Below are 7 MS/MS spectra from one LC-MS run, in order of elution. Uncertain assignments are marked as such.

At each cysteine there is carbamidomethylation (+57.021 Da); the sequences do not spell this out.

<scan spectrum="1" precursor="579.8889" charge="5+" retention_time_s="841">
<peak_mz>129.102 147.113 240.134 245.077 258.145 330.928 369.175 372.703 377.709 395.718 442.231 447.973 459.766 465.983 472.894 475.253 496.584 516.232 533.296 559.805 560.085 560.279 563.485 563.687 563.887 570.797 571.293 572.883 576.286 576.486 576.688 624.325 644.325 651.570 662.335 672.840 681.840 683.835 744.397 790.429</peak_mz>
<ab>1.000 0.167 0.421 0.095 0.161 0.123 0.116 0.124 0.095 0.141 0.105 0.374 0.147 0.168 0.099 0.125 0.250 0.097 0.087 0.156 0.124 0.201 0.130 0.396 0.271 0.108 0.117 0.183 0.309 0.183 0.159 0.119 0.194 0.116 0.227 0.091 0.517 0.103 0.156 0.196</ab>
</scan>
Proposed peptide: EKEKKEEEKM[Oxidation]EVDEAEKKEEKEK
Confidence: probable, 90%
Alternative assignments: none close
PTMs: oxidation on M10 | Organism: Homo sapiens
Annotation: {"129.10": "y1-H2O", "147.11": "y1", "240.13": "b2-H2O", "245.08": "int DE", "258.15": "b2", "369.18": "b3-H2O", "377.71": "b6-H2O²⁺", "395.72": "y6²⁺", "442.23": "b7-H2O²⁺", "459.77": "y7²⁺", "516.23": "int KEEE", "533.30": "y4", "559.81": "y9²⁺", "570.80": "b9-H2O²⁺", "571.29": "b9-NH3²⁺", "576.29": "prec-H2O⁵⁺", "576.49": "prec-NH3⁵⁺", "576.69": "prec-NH3⁵⁺ iso1", "624.33": "y10²⁺", "644.33": "y5-H2O", "662.34": "y5", "672.84": "y11-H2O²⁺", "681.84": "y11²⁺", "790.43": "y6"}

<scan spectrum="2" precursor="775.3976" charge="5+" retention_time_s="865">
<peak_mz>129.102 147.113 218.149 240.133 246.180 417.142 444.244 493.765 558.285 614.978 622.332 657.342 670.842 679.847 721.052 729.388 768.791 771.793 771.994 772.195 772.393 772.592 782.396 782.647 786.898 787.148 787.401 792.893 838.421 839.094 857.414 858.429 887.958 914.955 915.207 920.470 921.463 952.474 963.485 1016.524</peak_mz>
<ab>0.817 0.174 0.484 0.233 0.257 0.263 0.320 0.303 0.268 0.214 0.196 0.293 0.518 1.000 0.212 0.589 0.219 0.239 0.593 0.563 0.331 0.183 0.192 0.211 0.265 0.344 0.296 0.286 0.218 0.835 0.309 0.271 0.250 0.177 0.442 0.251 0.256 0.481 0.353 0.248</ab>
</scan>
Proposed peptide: RVKTEDEKEKDPEEKKEVTEEEKTKEEKPEAK
Confidence: probable, 90%
Alternative assignments: none close
PTMs: none | Organism: Homo sapiens
Annotation: {"129.10": "y1-H2O", "147.11": "y1", "218.15": "y2", "444.24": "y4", "493.77": "b8²⁺", "558.29": "b9²⁺", "622.33": "b10²⁺", "657.34": "b16³⁺", "670.84": "b11-H2O²⁺", "679.85": "b11²⁺", "729.39": "b6", "771.79": "prec-H2O⁵⁺", "771.99": "prec-NH3⁵⁺", "772.20": "prec-NH3⁵⁺ iso1", "772.39": "prec-NH3⁵⁺ iso2", "772.59": "prec-NH3⁵⁺ iso3", "792.89": "b13²⁺", "838.42": "y14²⁺", "839.09": "y21³⁺", "857.41": "b14²⁺", "858.43": "b7", "887.96": "y15²⁺", "921.46": "b15²⁺", "952.47": "y16²⁺", "1016.52": "y17²⁺"}

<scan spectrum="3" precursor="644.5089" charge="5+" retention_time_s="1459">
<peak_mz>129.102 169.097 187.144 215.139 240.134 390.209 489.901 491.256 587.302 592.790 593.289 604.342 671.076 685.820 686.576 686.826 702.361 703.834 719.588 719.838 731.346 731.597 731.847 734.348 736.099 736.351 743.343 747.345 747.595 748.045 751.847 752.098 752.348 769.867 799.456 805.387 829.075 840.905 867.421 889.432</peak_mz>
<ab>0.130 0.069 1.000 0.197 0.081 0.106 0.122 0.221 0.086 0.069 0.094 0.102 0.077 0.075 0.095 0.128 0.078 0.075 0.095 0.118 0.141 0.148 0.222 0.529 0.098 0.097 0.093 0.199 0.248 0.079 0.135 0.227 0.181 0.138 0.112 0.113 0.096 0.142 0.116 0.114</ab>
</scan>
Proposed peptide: TLEDQM[Oxidation]NEHRSKAEETQRSVNDLTSQR
Confidence: probable, 90%
Alternative assignments: none close
PTMs: oxidation on M6 | Organism: Homo sapiens
Annotation: {"187.14": "a2", "215.14": "b2", "390.21": "y3", "491.26": "y4", "604.34": "y5", "702.36": "y18³⁺", "743.34": "b12²⁺", "748.05": "y19³⁺", "829.08": "y21³⁺", "867.42": "y15²⁺"}

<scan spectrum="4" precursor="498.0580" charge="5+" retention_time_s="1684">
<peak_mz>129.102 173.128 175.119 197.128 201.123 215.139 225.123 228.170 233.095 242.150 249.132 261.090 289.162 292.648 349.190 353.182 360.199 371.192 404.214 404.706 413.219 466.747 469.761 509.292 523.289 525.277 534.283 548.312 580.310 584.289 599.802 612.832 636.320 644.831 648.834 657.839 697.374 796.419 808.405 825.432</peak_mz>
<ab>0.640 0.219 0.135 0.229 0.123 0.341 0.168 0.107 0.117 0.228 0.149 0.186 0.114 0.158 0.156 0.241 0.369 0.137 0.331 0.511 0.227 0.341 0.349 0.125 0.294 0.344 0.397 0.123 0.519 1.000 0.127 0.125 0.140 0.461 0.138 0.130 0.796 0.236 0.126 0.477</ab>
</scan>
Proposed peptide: VKKKM[Oxidation]EGDLNEMEIQLSHANR
Confidence: confident, 98%
Alternative assignments: none close
PTMs: oxidation on M5
Annotation: {"173.13": "int LS-CO", "175.12": "y1", "201.12": "int LS", "228.17": "b2", "233.10": "int EM-CO", "242.15": "int IQ", "249.13": "y4²⁺", "261.09": "int EM", "289.16": "y2", "292.65": "y5²⁺", "349.19": "y6²⁺", "353.18": "int EIQ-H2O", "360.20": "y3", "371.19": "int EIQ", "404.21": "y7-H2O²⁺", "404.71": "y7-NH3²⁺", "413.22": "y7²⁺", "466.75": "b8²⁺", "469.76": "y8²⁺", "523.29": "b9²⁺", "525.28": "y9-H2O²⁺", "534.28": "y9²⁺", "580.31": "b10²⁺", "584.29": "y5", "599.80": "y10²⁺", "636.32": "b11-NH3²⁺", "644.83": "b11²⁺", "697.37": "y6", "808.41": "y7-NH3", "825.43": "y7"}

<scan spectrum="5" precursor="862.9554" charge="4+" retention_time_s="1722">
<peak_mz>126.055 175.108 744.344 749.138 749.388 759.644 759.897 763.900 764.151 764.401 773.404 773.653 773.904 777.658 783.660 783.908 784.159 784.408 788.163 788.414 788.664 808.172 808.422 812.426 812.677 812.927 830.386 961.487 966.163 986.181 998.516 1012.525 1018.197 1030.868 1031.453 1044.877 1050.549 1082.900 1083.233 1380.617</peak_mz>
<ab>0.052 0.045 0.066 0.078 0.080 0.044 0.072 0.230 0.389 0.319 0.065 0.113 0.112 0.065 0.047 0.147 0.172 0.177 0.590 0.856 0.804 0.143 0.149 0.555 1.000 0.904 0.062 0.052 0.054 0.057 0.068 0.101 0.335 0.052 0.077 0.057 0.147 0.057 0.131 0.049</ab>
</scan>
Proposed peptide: TTPPPGAQCEVPASPQRPSRPGALPEQTRPLR
Confidence: possible, 60%
Alternative assignments: none of these - possible, 40%
Annotation: {"175.11": "a2", "788.16": "y29⁴⁺", "788.41": "y29⁴⁺ iso1", "788.66": "y29⁴⁺ iso2", "812.43": "y30⁴⁺", "812.68": "y30⁴⁺ iso1", "812.93": "y30⁴⁺ iso2", "1018.20": "y28³⁺", "1050.55": "y29³⁺", "1082.90": "y30³⁺", "1083.23": "y30³⁺ iso1"}

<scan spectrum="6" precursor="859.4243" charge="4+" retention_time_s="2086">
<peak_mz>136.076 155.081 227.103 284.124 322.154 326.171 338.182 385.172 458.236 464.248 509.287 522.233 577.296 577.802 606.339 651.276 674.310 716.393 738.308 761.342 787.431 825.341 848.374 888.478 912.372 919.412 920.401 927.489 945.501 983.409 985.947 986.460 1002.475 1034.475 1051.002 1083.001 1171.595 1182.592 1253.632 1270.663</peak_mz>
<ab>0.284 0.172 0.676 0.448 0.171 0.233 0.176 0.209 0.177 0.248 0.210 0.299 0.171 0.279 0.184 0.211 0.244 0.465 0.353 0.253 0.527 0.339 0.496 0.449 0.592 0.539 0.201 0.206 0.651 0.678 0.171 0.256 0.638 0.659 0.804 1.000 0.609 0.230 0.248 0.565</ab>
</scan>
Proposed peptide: KTQASTVATGPEVPPPWKQEGYVASSSEAEM[Oxidation]R
Confidence: probable, 90%
Alternative assignments: none close
PTMs: oxidation on M31 | Organism: Homo sapiens
Annotation: {"136.08": "imm Y", "155.08": "int GP", "227.10": "int PE", "284.12": "int GPE", "322.15": "y2", "326.17": "int PEV", "385.17": "int TGPE", "458.24": "y4-CH4SO", "464.25": "b10-H2O²⁺", "509.29": "int PPWK", "522.23": "y4", "577.30": "b12-H2O²⁺", "606.34": "int PPPWK", "651.28": "y5", "674.31": "y6-CH4SO", "716.39": "b7", "738.31": "y6", "761.34": "y7-CH4SO", "787.43": "b8", "825.34": "y7", "848.37": "y8-CH4SO", "888.48": "b9", "912.37": "y8", "919.41": "y9-CH4SO", "927.49": "b10-H2O", "945.50": "b10", "983.41": "y9", "985.95": "y17²⁺", "1002.48": "y18-CH4SO²⁺", "1034.48": "y18²⁺", "1051.00": "y19-CH4SO²⁺", "1083.00": "y19²⁺", "1171.60": "b12", "1253.63": "b13-NH3", "1270.66": "b13"}

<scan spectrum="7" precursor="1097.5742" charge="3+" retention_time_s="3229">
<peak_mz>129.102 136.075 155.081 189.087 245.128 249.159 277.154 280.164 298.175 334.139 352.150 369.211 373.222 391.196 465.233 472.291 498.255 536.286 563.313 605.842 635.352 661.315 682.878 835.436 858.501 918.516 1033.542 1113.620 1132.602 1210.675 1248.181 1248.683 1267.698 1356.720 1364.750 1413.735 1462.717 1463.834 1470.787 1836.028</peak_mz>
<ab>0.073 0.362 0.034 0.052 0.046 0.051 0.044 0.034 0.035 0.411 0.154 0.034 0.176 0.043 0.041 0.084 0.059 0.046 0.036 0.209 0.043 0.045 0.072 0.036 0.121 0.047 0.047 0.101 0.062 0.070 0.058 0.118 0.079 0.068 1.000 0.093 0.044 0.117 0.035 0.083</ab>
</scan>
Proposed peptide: STYLNSEPTVAQ[Deamidated]YPFKVPGPPGTPVVTLSSR
Confidence: possible, 55%
Alternative assignments: STYLN[Deamidated]SEPTVAQYPFKVPGPPGTPVVTLSSR - unlikely, 30%; none of these - unlikely, 15%
Organism: Homo sapiens
Annotation (first sequence): {"136.08": "imm Y", "155.08": "int PG", "189.09": "b2", "245.13": "int PF", "249.16": "int YL-CO", "277.15": "int YL", "280.16": "int PTV-H2O", "298.18": "int PTV", "334.14": "b3-H2O", "352.15": "b3", "369.21": "int PTVA", "373.22": "int PFK", "391.20": "int YLN", "465.23": "b4", "472.29": "int PFKV", "498.26": "int PTVAQ[Deamidated]", "536.29": "int YPFK", "563.31": "y5", "605.84": "y12²⁺", "661.32": "int PTVAQ[Deamidated]Y", "682.88": "y14²⁺", "858.50": "y8", "918.52": "y18²⁺", "1113.62": "y11", "1210.68": "y12", "1248.68": "y24²⁺", "1267.70": "y13", "1356.72": "y26²⁺", "1364.75": "y14", "1413.74": "y27²⁺", "1836.03": "y18"}

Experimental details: The sample analysed here came from Homo sapiens. Sample details: clinical group: histologically normal; time: fetal; material: heart; extract: basic reversed-phase peptide fractionation; method: basic reversed-phase fractionation, LTQ Orbitrap Elite; fraction: 21. Protein digestion was performed with trypsin. Fragment ions were generated by HCD.